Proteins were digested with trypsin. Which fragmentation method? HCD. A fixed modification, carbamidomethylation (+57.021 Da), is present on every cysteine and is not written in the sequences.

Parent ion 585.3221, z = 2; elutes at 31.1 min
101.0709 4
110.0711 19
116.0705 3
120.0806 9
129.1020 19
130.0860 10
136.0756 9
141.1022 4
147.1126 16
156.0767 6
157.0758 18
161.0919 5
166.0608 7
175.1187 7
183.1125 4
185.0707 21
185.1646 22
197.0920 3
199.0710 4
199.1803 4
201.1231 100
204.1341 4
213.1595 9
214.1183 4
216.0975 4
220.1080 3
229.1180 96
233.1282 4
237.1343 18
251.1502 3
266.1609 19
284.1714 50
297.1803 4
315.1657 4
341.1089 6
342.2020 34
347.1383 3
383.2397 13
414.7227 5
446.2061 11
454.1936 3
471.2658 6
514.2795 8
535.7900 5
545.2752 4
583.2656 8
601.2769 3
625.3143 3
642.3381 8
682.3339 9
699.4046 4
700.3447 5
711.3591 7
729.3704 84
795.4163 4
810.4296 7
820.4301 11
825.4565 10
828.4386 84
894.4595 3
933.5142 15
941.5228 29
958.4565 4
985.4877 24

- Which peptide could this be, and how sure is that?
  DLIVSQMVHK
Posterior probability: 0.99
Runners-up: none

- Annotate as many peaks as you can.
  a2+ 201.1231 | b2+ 229.1180 | y7+ 828.4386 | y6+ 729.3704 | y2+ 284.1714 | b3+ 342.2020 | y8+ 941.5228 | int. IV-CO 185.1646 | y2-H2O+ 266.1609 | imm H 110.0711 | y1-H2O+ 129.1020 | int. VH 237.1343 | y1+ 147.1126 | y3+ 383.2397 | int. VSQM 446.2061 | y1-NH3+ 130.0860 | int. IV 213.1595 | y4+ 514.2795 | y5+ 642.3381 | y6-H2O+ 711.3591 | y7-H2O+ 810.4296 | y8++ 471.2658 | y7++ 414.7227 | int. VSQ 315.1657 | int. SQ 216.0975 | imm Q 101.0709 | int. SQM 347.1383 | y5-NH3+ 625.3143

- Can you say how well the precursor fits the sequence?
  Calculated m/z 585.3210 implies an error of +1.9 ppm.

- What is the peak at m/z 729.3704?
  You are looking at y6+ at m/z 729.3704, which corresponds to the last 6 residues (SQMVHK), charge 1+.

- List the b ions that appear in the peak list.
  b2 and b3.

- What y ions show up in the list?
  y1, y2, y3, y4, y5, y6, y7 and y8.